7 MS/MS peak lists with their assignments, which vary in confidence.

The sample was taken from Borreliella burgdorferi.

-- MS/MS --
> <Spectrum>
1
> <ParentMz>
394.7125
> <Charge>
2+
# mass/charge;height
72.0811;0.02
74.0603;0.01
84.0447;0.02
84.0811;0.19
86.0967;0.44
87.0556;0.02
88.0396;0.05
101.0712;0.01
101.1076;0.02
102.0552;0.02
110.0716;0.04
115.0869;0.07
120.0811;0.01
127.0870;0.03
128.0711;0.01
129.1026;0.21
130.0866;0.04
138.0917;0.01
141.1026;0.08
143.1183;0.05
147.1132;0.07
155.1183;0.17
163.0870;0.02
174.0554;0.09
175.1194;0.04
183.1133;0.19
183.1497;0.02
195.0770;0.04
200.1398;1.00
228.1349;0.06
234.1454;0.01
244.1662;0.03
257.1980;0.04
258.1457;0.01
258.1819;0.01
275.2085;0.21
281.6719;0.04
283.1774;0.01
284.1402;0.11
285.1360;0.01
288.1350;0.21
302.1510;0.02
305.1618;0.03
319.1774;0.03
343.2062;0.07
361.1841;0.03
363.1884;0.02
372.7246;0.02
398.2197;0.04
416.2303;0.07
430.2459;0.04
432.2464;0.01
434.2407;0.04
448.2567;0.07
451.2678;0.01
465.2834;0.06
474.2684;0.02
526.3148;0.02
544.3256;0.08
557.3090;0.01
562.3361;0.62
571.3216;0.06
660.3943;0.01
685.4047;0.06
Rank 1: AKN(deam)LGER (0.90)
PTMs: deamidation on N3 | Precursor mass error: -10.6 ppm
Ions assigned:
200.14	b2
86.10	imm L/I
183.11	b2-17
84.08	imm K-17
175.12	y1
361.18	y3
474.27	y4
84.04	imm E-18
101.11	imm K
102.06	imm E

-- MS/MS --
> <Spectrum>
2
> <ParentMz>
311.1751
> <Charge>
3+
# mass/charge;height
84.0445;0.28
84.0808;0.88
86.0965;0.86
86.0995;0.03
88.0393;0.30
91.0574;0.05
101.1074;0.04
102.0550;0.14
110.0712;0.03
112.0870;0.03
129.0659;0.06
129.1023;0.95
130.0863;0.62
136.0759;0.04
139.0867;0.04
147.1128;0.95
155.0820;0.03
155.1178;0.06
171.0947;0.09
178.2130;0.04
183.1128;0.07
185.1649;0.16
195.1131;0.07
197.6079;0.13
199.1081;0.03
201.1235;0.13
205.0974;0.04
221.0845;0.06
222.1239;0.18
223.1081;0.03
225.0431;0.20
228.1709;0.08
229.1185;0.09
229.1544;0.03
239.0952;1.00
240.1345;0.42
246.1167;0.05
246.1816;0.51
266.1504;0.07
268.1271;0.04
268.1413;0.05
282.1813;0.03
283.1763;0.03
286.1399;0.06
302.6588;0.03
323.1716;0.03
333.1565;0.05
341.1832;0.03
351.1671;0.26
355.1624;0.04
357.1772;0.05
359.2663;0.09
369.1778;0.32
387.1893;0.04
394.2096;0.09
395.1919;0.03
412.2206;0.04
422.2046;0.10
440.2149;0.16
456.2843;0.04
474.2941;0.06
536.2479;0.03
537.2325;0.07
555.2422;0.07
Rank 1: not identified

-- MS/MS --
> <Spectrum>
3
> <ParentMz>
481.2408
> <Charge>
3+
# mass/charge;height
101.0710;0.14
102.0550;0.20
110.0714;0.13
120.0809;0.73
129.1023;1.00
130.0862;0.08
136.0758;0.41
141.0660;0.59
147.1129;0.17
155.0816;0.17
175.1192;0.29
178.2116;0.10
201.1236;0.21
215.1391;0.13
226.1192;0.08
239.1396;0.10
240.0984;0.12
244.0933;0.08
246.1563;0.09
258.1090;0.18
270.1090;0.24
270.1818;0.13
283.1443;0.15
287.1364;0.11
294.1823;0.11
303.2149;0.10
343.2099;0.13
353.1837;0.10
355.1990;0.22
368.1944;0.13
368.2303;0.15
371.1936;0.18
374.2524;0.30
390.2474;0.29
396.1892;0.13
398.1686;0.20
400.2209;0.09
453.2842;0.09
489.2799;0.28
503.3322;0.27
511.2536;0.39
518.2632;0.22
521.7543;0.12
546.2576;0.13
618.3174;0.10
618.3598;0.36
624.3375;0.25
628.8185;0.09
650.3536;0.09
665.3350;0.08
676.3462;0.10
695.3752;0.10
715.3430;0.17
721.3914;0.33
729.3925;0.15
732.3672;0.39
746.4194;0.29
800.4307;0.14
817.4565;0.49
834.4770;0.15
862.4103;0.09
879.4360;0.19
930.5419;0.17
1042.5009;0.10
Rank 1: no confident match

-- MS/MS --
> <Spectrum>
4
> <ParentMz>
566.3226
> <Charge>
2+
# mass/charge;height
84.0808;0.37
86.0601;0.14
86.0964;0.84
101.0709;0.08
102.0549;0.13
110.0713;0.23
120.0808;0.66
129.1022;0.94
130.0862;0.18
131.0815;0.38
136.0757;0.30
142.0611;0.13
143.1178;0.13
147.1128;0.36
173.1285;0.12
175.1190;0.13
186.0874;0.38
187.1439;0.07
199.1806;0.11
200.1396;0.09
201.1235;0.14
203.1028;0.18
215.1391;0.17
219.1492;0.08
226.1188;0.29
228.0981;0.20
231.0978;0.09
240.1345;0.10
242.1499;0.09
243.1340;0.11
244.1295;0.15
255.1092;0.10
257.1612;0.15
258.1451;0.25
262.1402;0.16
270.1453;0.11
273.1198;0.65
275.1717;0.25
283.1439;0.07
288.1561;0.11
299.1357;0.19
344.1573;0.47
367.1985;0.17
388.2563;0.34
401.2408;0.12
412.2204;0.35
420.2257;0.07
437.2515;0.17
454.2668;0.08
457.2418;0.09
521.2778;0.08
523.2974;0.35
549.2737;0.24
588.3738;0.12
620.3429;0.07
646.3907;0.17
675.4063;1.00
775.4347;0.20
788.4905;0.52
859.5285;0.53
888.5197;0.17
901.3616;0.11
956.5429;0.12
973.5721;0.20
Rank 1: none found

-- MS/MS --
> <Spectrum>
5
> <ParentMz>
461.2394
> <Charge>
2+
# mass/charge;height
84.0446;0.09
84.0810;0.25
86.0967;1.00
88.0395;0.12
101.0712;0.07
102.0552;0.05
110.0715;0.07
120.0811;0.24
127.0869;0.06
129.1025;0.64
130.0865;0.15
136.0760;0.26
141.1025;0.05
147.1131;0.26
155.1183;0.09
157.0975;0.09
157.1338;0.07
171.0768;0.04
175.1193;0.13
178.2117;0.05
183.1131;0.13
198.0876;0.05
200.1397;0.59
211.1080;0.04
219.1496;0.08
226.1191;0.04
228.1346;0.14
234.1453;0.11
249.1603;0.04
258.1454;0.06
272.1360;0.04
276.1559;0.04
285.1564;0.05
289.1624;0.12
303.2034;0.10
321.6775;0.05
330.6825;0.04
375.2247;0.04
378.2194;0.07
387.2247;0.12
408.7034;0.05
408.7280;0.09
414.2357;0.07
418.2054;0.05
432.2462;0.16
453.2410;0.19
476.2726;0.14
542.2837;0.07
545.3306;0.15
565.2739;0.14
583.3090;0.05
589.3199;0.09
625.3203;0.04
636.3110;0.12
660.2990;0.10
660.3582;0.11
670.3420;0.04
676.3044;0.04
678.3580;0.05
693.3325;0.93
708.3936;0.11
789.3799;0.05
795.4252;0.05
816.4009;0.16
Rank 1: NLGAFQ(deam)NR as its M+1 isotope (0.75) / NLGAFQN(deam)R as its M+1 isotope (0.10)
Ions assigned (best match):
86.10	imm L/I
693.33	y6
200.14	a2
120.08	imm F
228.13	b2
565.27	y4
175.12	y1
636.31	y5
289.16	y2
418.21	y3
285.16	b3
272.14	y2-17
211.11	b2-17
676.30	y6-17

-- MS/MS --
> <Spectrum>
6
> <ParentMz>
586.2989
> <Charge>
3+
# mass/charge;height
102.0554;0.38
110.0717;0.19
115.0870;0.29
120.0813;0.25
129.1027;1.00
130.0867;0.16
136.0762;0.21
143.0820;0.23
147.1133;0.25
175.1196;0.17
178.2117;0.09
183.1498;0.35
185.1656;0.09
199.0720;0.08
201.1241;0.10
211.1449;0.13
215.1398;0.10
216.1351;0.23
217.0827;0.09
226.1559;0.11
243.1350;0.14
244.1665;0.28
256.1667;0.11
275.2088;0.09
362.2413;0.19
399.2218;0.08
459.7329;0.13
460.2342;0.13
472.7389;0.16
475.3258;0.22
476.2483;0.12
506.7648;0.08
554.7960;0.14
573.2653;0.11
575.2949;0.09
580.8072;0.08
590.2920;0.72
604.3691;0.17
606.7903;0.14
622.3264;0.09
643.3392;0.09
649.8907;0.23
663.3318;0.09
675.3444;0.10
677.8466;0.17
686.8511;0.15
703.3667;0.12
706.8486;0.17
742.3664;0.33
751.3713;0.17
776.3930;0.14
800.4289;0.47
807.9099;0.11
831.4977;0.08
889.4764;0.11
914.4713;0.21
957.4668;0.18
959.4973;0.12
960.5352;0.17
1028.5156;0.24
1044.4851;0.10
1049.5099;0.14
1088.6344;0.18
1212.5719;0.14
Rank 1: (ac)-VLEESKNNPINTAER as its M+1 isotope (0.90)
PTMs: acetylation on the N-terminus
Ions assigned:
590.29	y5
800.43	y7
102.06	imm E
742.37	y13-18^2
1028.52	y9
914.47	y8
677.85	y12-18^2
175.12	y1
751.37	y13^2
686.85	y12^2
476.25	y4
573.27	y5-17
807.91	y14^2
575.29	b10-17^2
622.33	y11^2

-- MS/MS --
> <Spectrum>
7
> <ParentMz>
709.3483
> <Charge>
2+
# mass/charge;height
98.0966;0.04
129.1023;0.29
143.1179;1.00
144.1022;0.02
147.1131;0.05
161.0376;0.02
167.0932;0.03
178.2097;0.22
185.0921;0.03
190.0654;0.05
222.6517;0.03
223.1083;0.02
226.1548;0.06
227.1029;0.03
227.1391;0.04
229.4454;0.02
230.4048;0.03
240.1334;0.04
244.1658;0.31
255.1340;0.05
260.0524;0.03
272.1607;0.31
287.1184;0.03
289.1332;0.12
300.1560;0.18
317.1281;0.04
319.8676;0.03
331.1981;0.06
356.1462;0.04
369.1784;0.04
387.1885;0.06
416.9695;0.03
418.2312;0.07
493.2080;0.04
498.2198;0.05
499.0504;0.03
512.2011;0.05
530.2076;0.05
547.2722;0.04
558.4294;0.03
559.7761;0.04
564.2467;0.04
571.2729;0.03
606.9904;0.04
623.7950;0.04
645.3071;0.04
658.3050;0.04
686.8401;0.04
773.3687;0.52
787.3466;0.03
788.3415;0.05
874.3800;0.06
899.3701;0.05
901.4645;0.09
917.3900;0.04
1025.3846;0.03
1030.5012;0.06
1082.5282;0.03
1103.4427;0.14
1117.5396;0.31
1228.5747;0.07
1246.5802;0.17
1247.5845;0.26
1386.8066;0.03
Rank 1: none found